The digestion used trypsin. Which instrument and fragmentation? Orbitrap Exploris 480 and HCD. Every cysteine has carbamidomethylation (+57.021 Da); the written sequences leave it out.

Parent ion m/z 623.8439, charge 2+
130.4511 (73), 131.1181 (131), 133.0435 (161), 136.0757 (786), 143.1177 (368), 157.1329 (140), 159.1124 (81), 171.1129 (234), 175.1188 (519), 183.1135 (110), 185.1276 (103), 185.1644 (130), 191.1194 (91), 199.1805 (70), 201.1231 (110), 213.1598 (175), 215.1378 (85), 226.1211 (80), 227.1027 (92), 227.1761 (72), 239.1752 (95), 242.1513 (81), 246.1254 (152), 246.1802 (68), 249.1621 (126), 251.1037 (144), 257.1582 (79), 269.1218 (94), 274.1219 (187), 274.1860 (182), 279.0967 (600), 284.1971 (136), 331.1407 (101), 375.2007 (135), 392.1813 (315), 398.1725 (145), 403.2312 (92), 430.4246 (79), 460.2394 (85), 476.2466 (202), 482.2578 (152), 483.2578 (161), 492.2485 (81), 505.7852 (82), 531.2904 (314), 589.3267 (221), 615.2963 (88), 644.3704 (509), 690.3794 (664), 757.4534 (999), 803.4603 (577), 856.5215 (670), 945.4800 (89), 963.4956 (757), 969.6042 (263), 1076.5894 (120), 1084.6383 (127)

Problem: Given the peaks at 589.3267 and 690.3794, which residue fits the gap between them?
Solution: The gap is 101.0527, which matches threonine (T), residue mass 101.0477.

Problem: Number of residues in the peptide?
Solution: Its length is 11 residues.

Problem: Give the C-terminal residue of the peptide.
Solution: R, that is, arginine.

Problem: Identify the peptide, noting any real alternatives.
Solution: GLICLTLTAER
Conf.: very strong

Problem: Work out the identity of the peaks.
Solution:
963.50	y8
690.38	y6
803.46	y7
175.12	y1
143.12	a2
171.11	b2
589.33	y5
476.25	y4
133.04	C(cam) immonium
482.26	y8++
284.20	b3
375.20	y3
1076.59	y9
945.48	y8-H2O

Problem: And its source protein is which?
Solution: 3,4-dihydroxy-2-butanone 4-phosphate synthase (ribBA, Q1LJW0), residues 54 to 64.

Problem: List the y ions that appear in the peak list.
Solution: y1, y3, y4, y5, y6, y7, y8 and y9.

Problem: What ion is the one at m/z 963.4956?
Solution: m/z 963.4956 is y8: the last 8 residues (CLTLTAER), charge 1+.

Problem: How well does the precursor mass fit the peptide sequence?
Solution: Computed m/z 623.8448, giving -1.5 ppm error.